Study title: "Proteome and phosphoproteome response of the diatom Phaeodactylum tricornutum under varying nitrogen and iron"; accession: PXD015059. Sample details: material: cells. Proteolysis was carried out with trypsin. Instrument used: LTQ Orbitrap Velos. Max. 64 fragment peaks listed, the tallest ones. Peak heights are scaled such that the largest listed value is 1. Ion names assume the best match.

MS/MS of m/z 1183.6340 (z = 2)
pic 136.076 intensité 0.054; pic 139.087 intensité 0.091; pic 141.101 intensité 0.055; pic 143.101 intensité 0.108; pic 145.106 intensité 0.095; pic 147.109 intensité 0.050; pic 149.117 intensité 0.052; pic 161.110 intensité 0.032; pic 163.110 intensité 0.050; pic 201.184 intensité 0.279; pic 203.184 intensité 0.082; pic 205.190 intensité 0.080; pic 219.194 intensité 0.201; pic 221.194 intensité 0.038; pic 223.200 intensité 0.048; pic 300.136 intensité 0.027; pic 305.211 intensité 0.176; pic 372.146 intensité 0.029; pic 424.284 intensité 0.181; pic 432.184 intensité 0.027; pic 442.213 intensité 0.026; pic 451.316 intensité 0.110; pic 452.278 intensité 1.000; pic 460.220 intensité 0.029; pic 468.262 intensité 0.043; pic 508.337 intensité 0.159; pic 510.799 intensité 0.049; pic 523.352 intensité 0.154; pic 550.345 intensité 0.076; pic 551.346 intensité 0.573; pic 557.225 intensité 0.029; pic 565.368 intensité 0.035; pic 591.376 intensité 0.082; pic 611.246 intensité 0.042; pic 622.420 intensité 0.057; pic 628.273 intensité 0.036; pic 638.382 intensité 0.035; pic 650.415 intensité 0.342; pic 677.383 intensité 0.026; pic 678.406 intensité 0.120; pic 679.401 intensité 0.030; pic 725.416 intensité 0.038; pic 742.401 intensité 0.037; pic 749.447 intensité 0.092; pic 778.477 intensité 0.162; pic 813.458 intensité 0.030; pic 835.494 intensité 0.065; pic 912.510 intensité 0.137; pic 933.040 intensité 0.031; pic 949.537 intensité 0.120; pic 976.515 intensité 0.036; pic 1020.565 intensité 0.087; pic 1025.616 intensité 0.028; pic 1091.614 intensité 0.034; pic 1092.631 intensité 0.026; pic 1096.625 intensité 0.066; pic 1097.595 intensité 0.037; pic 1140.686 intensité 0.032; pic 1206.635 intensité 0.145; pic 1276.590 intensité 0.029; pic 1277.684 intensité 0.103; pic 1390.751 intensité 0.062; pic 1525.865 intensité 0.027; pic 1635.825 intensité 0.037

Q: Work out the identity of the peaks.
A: y1 +K[+304.2054] 451.316; y2 +G 508.337; y4 +SM[+15.9949] 742.401; y6 +YA 976.515; b1 +[+304.2054]-F 452.278; b2 +V 551.346; b3 +V 650.415; b4 +Q 778.477; b5 +G 835.494; b6 +N 949.537; b7 +A 1020.565; b8 +A 1091.614; b9 +D 1206.635; b10 +A 1277.684; b11 +I 1390.751; y3-CH4SO 591.376; y4-CH4SO 678.406; y5-CH4SO 749.447; y6-CH4SO 912.510; y8-CH4SO 1096.625; a1 424.284; a2 523.352; a3 622.420; Y immonium 136.076; intact tag 305.211

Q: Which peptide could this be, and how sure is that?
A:
1) [+304.2054]-FVVQGNAADAIYASM[+15.9949]GK[+304.2054] (0.99)

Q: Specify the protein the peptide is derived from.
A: Mitochondrial phosphate carrier protein (PTTT1_LOCUS47326, A0A8J9SF90), residues 137 to 153.

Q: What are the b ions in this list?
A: b1, b2, b3, b4, b5, b6, b7, b8, b9, b10 and b11.

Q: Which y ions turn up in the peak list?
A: y1, y2, y4 and y6.

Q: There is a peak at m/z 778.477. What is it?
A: m/z 778.477 is due to b4, that is, the first 4 residues (FVVQ), charge 1+.